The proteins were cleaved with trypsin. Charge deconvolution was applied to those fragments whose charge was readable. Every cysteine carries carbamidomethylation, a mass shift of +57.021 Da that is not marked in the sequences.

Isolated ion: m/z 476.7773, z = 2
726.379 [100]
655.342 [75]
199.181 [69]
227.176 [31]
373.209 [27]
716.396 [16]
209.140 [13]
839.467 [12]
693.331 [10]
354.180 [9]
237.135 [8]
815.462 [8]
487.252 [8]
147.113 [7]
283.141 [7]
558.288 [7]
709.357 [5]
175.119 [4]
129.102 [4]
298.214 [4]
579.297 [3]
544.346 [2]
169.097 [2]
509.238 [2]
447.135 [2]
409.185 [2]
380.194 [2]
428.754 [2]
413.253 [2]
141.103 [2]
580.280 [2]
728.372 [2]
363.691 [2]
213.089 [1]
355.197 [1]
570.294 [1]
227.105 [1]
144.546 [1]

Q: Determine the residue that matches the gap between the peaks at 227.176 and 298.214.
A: The spacing of 71.038 matches alanine (A), whose residue mass is 71.037.

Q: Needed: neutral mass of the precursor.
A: Neutral mass = 2 × (m/z − 1.00728) = 951.540 Da.

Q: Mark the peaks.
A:
| m/z | ion |
|---|---|
| 726.379 | y(7) |
| 655.342 | y(6) |
| 199.181 | a(2) |
| 227.176 | b(2) |
| 373.209 | y(3) |
| 839.467 | y(8) |
| 354.180 | APAN internal |
| 487.252 | y(4) |
| 147.113 | y(1) |
| 283.141 | PAN internal |
| 558.288 | y(5) |
| 709.357 | y(7)-NH3 |
| 129.102 | y(1)-H2O |
| 298.214 | b(3) |
| 169.097 | AP internal |
| 509.238 | PANPE internal |
| 380.194 | PANP internal |
| 141.103 | AP-CO internal |
| 363.691 | y(7)²⁺ |
| 355.197 | y(3)-H2O |
| 227.105 | PE internal |

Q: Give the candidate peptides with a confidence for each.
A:
1. IIAPANPEK (prob. 0.99)

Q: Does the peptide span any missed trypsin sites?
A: None.

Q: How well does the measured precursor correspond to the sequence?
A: Theoretical m/z = 476.7767, thus error = +1.2 ppm.